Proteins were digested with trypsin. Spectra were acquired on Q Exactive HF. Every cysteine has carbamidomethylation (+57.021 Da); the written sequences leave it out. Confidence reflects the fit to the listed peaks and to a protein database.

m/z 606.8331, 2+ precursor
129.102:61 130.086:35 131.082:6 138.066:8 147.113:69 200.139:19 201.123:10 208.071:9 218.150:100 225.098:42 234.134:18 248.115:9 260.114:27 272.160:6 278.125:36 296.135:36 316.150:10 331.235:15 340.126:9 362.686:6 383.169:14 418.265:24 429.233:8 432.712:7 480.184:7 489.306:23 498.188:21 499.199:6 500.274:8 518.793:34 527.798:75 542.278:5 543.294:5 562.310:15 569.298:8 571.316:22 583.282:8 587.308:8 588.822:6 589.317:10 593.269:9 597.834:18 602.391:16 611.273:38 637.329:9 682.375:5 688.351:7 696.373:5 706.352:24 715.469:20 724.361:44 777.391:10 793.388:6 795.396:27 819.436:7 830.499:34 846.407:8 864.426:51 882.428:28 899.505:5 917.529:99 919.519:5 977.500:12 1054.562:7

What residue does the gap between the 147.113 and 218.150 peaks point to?
The residue mass of alanine (A) is 71.037, which matches the gap of 71.037.

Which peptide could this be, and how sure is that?
* ASHSDILASIAK - very high

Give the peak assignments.
ion	m/z
y2	218.15
y9	917.53
y10^2	527.80
y1	147.11
y1-H2O	129.10
b9-H2O	864.43
b7	724.36
internal SH	225.10
b6	611.27
b3	296.14
b3-H2O	278.13
y1-NH3	130.09
y8	830.50
y10-H2O^2	518.79
b9	882.43
b8	795.40
y4	418.27
b7-H2O	706.35
y5	489.31
y11^2	571.32
b5	498.19
y7	715.47
y2-H2O	200.14
prec-H2O^2	597.83
y6	602.39
y11-H2O^2	562.31
y3	331.24
b4	383.17
b10-H2O	977.50
internal SDI	316.15
b8-H2O	777.39
y2-NH3	201.12
b6-H2O	593.27
internal HSD	340.13
a6	583.28
internal SDIL	429.23
b9-H2O^2	432.71
b5-H2O	480.18
b7^2	362.69
a2	131.08
internal LAS	272.16
y9-H2O	899.51

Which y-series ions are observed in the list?
y1, y2, y3, y4, y5, y6, y7, y8, y9, y10 and y11.

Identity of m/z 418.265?
Assignment for m/z 418.265: y4, i.e. the last 4 residues (SIAK), charge 1+.

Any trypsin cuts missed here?
None were missed.

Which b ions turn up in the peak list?
b3, b4, b5, b6, b7, b8 and b9.